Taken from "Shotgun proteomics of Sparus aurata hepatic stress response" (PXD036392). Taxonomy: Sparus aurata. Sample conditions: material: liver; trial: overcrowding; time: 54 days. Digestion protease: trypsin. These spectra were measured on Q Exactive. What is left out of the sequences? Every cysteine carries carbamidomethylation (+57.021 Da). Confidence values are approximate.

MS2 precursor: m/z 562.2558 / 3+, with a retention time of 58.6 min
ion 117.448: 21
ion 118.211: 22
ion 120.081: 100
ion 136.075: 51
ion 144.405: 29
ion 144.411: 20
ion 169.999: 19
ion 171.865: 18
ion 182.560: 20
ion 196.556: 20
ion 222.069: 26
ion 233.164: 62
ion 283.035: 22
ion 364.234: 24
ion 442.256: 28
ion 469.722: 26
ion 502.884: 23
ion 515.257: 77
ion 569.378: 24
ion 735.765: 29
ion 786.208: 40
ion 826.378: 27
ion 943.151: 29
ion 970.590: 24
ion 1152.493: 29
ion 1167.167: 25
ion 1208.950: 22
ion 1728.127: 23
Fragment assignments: 120.081 imm F | 515.257 y4 | 233.164 a2 | 136.075 imm Y | 1152.493 b10-H2O | 826.378 y7
Candidate peptides:
1. FLYACGFSSHPNER [60%]
2. anything else [40%]
Observed mass: 1683.746 Da